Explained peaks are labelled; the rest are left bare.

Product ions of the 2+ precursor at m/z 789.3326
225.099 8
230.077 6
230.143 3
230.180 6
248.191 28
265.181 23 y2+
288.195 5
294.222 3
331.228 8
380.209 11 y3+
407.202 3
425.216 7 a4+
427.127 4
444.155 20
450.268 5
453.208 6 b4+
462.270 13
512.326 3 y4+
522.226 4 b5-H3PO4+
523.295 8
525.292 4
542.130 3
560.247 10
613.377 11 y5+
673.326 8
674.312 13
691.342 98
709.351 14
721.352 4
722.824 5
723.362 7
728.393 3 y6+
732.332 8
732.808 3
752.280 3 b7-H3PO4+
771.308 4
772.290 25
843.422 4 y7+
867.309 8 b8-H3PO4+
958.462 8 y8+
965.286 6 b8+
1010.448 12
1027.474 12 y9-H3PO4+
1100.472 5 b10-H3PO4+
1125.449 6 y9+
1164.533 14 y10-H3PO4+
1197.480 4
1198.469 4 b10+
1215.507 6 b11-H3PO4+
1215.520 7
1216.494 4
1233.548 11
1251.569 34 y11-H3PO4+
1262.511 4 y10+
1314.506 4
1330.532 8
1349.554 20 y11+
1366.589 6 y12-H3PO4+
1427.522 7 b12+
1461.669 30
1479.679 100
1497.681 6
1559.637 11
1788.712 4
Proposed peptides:
1. LDSHS[Phospho]DDDTK[Label:2H(4)]DNK[Label:2H(4)], probability 99%
PTMs: phosphorylation on S5, a SILAC label on K10 and a SILAC label on K13 | Monoisotopic mass: 1576.6494 Da | Matched intensity: 29% | Backbone bonds with an ion: 11 of 12 | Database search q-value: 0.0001 | Protein: Centrosome-associated protein 350 (CEP350, Q5VT06) | Location: 1803-1815 | Order taken from the database: L1-D2

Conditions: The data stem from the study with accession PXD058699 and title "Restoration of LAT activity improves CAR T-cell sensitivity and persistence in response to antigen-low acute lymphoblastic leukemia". The biological material was derived from Homo sapiens. Enzyme: trypsin. Note that the instrument was Q Exactive HF-X. Processing: isotope clusters collapsed and converted to charge 1; other peaks left as measured.